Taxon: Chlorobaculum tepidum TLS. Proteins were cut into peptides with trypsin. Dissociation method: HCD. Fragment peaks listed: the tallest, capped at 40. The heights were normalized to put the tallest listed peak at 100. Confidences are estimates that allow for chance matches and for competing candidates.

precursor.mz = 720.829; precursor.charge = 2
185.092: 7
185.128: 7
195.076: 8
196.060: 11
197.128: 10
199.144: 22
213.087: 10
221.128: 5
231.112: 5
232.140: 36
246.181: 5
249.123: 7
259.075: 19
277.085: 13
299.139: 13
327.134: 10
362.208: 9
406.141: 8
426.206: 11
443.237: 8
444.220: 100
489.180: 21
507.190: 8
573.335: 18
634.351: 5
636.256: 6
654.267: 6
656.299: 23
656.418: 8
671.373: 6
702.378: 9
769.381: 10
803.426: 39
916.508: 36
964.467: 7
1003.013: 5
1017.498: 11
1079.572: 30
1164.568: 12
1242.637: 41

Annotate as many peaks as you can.
232.140 → y2
444.220 → y4
656.299 → y6
769.381 → y7
1017.498 → y9
1164.568 → y10
277.085 → b2
426.206 → y4-H2O
213.087 → b2-CH4SO
259.075 → b2-H2O
406.141 → b3-H2O
507.190 → b4-H2O
362.208 → int(TFL)

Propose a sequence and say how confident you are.
EM(ox)FTFLPDPN(deam)GR (prob. 0.99)